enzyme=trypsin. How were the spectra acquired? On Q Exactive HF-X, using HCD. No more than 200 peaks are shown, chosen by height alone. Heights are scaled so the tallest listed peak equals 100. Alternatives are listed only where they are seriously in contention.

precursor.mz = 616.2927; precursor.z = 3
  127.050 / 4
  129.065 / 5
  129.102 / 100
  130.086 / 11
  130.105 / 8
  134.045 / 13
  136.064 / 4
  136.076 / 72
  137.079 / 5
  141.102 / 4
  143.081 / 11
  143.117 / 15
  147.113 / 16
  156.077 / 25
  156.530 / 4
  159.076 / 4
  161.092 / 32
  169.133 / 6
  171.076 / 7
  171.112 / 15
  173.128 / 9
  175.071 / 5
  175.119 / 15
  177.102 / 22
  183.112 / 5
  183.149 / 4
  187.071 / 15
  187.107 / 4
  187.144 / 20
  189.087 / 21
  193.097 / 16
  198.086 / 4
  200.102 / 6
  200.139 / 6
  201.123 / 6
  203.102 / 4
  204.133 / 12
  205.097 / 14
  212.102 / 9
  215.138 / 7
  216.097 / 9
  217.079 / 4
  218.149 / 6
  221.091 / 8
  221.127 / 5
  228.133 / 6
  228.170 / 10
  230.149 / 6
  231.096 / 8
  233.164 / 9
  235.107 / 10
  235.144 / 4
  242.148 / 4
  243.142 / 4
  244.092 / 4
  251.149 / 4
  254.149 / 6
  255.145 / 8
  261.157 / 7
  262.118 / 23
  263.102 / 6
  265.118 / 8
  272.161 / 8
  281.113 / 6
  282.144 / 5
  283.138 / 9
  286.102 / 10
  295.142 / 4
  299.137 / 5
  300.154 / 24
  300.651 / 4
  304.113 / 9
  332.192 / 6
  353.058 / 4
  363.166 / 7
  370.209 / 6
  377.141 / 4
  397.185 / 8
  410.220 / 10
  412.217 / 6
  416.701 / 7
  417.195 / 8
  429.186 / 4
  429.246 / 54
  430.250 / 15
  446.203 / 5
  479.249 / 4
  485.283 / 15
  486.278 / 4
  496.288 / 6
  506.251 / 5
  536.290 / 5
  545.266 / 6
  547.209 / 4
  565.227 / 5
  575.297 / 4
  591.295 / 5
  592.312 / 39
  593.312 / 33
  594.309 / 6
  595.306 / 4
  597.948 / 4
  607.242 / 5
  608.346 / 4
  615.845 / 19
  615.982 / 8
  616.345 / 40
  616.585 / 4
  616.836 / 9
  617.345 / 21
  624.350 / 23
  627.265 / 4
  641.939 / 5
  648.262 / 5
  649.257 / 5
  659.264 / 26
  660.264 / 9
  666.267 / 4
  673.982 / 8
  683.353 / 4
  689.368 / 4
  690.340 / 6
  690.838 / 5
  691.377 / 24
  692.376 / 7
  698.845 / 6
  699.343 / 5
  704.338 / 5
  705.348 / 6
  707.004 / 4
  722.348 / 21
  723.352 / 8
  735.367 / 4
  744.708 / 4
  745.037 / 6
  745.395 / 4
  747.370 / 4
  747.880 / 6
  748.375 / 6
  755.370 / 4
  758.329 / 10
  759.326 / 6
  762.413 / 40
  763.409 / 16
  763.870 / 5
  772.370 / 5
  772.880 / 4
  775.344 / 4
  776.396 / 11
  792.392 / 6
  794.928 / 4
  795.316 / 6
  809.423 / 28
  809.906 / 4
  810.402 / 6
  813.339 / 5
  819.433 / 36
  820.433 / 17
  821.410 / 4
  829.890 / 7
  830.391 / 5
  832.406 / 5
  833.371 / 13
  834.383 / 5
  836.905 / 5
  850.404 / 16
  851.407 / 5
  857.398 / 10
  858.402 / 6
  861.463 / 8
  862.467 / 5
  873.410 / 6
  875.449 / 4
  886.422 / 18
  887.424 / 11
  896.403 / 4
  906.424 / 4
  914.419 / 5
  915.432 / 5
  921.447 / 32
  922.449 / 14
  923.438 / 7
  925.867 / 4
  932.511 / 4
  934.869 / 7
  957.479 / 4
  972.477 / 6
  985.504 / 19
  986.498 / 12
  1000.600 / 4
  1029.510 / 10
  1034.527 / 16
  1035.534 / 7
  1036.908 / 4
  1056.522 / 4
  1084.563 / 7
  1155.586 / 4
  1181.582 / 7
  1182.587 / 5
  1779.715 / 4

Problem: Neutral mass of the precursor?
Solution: Computed: 1845.856 Da. Method: (m/z − 1.00728) × 3.

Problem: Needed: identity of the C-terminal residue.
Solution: Lysine, i.e. K.

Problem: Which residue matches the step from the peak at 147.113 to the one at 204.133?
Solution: The spacing of 57.020 matches glycine (G), whose residue mass is 57.021.

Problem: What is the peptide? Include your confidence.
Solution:
  TSDFNTFLAQEGCTKGK (confidence 0.99)

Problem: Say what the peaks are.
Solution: 129.10 y1-H2O; 161.09 a2; 921.45 y9; 189.09 b2; 722.35 y7; 1034.53 y10; 147.11 y1; 850.40 y8; 922.45 y9+i; 833.37 y8-NH3; 204.13 y2; 130.09 y1-NH3; 286.10 b3-H2O; 304.11 b3; 723.35 y7+i; 130.11 y1-H2O+i; 417.20 y8-NH3²⁺; 171.08 b2-H2O; 1035.53 y10+i; 1181.58 y11; 416.70 y8-H2O²⁺; 363.17 FNT internal; 829.89 y15²⁺; 698.85 y13²⁺; 873.41 y16²⁺; 690.34 y13-NH3²⁺; 704.34 y7-H2O; 565.23 b5; 699.34 y13²⁺+i; 648.26 b6-H2O; 813.34 b7; 830.39 y15²⁺+i; 591.30 y11²⁺; 1182.59 y11+i; 536.29 y5; 690.84 y13-NH3²⁺+i; 763.87 y14-NH3²⁺; 851.41 y8+i; 187.11 y2-NH3; 575.30 y6-H2O; 547.21 b5-H2O; 666.27 b6

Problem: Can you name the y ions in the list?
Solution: y1, y2, y5, y7, y8, y9, y10, y11, y13, y15 and y16.

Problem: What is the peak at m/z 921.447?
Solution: m/z 921.447 corresponds to y9, i.e. the last 9 residues (AQEGCTKGK), charge 1+.